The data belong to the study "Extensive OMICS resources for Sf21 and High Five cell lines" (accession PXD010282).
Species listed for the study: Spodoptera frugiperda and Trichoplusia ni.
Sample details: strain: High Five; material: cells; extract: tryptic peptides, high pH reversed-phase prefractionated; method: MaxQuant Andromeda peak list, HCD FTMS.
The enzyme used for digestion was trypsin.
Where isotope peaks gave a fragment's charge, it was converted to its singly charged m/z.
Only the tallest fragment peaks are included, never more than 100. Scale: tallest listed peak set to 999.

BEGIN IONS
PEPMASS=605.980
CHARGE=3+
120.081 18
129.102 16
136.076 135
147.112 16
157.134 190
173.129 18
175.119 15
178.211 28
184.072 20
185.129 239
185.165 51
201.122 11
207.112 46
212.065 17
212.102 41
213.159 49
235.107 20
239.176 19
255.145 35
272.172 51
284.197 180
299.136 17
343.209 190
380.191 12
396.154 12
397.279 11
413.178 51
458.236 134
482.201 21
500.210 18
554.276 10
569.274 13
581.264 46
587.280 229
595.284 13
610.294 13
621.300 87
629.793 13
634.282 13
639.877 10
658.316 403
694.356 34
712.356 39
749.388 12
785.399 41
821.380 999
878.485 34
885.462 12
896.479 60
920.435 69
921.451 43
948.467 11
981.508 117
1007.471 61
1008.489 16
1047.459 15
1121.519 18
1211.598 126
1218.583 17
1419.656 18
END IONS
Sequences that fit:
1. AIVISGGPNSVYAEDAPR (prob. 0.99)
PTMs: none
Chemical formula: C79H126N22O27
Backbone bonds with an ion: 14 of 17
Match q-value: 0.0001
Observed mass: 1814.918 Da
Fragment annotation:
ion	m/z
immonium Y	136.08
a2	157.13
int IS-CO	173.13
y1	175.12
b2	185.13
int IV-CO	185.17
int IS	201.12
int YA-CO	207.11
int PN	212.10
int IV	213.16
int YA	235.11
y2-NH3	255.15
y2	272.17
b3	284.20
int PNS	299.14
y3	343.21
b4	397.28
y4	458.24
y5-H2O	569.27
y5	587.28
y12-NH3^2	629.79
y6	658.32
y7	821.38
b10-H2O	878.49
b10	896.48
y8	920.44
y9	1007.47
y10	1121.52
y11	1218.58
y14	1419.66